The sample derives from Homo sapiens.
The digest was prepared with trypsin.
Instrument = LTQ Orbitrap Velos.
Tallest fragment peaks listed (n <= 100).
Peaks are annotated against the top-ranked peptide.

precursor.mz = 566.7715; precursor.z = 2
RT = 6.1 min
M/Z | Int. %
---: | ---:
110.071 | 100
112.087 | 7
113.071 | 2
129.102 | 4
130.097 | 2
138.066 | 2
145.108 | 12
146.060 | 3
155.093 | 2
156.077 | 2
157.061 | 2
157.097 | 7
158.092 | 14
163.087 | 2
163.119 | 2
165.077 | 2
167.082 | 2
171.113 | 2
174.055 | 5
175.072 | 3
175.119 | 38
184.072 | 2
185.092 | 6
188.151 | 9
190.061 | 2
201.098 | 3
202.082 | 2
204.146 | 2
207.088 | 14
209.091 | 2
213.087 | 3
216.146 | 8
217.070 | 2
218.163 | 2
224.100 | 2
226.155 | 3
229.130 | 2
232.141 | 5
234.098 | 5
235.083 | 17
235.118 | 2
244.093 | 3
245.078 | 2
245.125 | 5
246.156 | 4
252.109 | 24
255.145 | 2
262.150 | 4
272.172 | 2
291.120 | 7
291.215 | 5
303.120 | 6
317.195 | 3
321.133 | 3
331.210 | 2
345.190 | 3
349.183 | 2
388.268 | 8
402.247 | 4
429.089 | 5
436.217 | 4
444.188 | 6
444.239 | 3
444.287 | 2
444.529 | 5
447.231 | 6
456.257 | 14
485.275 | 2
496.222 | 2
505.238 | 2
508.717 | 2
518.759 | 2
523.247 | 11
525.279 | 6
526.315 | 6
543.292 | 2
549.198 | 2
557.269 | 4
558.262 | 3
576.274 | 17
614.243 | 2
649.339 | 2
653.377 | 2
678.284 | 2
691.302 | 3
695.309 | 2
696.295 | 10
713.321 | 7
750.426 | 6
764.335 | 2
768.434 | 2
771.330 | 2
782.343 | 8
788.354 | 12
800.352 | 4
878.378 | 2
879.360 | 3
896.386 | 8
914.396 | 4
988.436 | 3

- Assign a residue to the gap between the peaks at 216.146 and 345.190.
  The spacing of 129.044 matches glutamate (E), whose residue mass is 129.043.

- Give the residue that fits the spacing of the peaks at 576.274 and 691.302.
  The distance between the peaks is 115.028, which fits the residue mass of aspartate (D), 115.027.

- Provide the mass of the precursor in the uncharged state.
  Using (m/z − 1.00728) × 2, the mass is 1131.528 Da.

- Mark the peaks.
  175.119 is y1+ +R, 246.156 is y2+ +A, 447.231 is y4+ +SN, 576.274 is y5+ +E, 691.302 is y6+ +D, 788.354 is y7+ +P, 216.146 is b1+ +(itraq4)-A, 345.190 is b2+ +E, 557.269 is b4+ +PD, 158.092 is y1-NH3+, 229.130 is y2-NH3+, 771.330 is y7-NH3+, 188.151 is a1+, 317.195 is a2+, 558.262 is precursor-NH3++, 614.243 is int(PDESNA), 112.087 is imm. R-NH3, 145.108 is tag ion

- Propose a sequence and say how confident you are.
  {"(itraq4)-AEPDESNAR": "high"}

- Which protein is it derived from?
  Ubiquitin-conjugating enzyme E2 N (UBE2N, P61088), residues 25 to 33 (shared; other genes: 1).